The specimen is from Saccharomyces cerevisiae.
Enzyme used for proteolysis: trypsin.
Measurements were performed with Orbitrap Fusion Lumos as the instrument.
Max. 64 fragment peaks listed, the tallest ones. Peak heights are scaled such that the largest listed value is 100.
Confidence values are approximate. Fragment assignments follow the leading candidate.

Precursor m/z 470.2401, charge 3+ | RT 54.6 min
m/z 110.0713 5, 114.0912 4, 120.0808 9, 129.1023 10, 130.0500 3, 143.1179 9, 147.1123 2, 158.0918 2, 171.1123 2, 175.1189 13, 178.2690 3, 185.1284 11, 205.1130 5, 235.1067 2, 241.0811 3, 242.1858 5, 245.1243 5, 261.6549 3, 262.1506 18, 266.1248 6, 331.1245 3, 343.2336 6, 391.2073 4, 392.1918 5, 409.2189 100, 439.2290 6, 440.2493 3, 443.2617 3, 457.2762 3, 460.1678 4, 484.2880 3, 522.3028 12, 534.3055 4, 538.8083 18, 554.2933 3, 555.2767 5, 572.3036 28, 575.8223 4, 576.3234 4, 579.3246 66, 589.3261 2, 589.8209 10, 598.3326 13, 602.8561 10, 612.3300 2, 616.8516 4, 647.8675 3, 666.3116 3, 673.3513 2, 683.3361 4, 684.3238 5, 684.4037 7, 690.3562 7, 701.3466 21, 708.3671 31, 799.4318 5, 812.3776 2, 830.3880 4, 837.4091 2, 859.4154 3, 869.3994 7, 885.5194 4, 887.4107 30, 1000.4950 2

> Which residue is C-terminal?
Arginine (R).

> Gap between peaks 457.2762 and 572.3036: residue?
Difference 115.0274, in line with aspartate (D) (residue mass 115.0269).

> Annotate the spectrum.
175.1189 (y1 +R) | 262.1506 (y2 +S) | 409.2189 (y3 +F) | 205.1130 (y3++) | 522.3028 (y4 +I) | 261.6549 (y4++) | 579.3246 (y5 +G) | 708.3671 (y6 +E) | 837.4091 (y7 +E) | 242.1858 (b2 +KL) | 343.2336 (b3 +T) | 457.2762 (b4 +N) | 572.3036 (b5 +D) | 701.3466 (b6 +E) | 830.3880 (b7 +E) | 887.4107 (b8 +G) | 1000.4950 (b9 +I) | 158.0918 (y1-NH3) | 245.1243 (y2-NH3) | 391.2073 (y3-H2O) | 392.1918 (y3-NH3) | 690.3562 (y6-H2O) | 440.2493 (b4-NH3) | 554.2933 (b5-H2O) | 555.2767 (b5-NH3) | 683.3361 (b6-H2O) | 684.3238 (b6-NH3) | 812.3776 (b7-H2O) | 869.3994 (b8-H2O) | 673.3513 (a6) | 859.4154 (a8) | 143.1179 (internal GI-CO) | 171.1123 (internal GI) | 235.1067 (internal FS) | 331.1245 (internal TND) | 460.1678 (internal TNDE) | 120.0808 (immonium F)

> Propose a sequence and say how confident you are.
  KLTNDEEGIFSR [0.99]

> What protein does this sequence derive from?
Condensin complex subunit 3 (YCG1, Q06680), residues 102 to 113.

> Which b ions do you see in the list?
b2, b3, b4, b5, b6, b7, b8 and b9.

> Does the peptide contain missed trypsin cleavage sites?
1, C-terminal to K1.

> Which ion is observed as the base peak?
mz=409.2189; ion=y3; description=the last 3 residues (FSR), charge 1+